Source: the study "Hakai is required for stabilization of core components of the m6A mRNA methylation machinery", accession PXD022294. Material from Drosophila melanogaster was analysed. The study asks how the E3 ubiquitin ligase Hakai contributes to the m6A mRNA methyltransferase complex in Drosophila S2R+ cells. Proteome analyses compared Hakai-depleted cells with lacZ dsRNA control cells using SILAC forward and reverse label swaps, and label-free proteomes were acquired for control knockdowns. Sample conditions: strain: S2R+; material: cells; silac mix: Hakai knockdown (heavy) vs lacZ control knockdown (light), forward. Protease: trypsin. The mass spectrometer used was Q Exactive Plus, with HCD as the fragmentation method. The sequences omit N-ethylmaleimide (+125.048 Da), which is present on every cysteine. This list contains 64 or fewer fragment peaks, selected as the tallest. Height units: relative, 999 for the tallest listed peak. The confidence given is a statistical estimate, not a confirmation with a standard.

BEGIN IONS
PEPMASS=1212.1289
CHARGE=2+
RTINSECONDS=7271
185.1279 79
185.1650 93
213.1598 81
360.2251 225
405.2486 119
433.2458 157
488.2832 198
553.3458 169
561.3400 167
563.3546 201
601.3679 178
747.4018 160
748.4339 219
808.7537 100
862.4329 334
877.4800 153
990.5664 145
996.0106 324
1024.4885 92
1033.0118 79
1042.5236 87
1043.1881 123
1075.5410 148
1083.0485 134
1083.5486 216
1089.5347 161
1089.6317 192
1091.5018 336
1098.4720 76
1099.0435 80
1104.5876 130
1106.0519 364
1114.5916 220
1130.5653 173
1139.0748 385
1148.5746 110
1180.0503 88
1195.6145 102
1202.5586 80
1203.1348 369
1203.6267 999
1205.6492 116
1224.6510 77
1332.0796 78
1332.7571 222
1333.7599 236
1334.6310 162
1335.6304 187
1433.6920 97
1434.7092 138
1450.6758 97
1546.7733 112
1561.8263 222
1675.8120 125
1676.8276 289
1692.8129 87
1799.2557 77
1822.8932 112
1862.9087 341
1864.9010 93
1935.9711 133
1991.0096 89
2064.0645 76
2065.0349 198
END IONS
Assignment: LVGYKGEDNDKDVLEFLQNVK
Match confidence: 99%
Mods: none
Monoisotopic mass: 2422.2380 Da
Precursor mass error: +2.2 ppm
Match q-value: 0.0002
Protein's organism: Drosophila melanogaster
Neutral mass: 2422.243 Da
Order not fixed by the main ion series: L1-V2, G3-Y4, G6-E7, N9-D10, K11-D12
Annotated peaks:
b20++: 1139.0748
y19++: 1106.0519
y16: 1862.9087
b10: 1091.5018
b8: 862.4329
y17++: 996.0106
y11 isotope: 1333.7599
y3: 360.2251
y11: 1332.7571
y13: 1561.8263
y6: 748.4339
y4: 488.2832
y9: 1089.6317
b12 isotope: 1335.6304
y5: 601.3679
b20-NH3++: 1130.5653
b5: 561.3400
b12: 1334.6310
b19++: 1089.5347
b7: 747.4018
b4: 433.2458
y7: 877.4800
y8: 990.5664
b17: 1935.9711
b15: 1675.8120
a4: 405.2486
b14: 1546.7733
b16: 1822.8932
b13: 1433.6920
a2: 185.1650
y17: 1991.0096
b2: 213.1598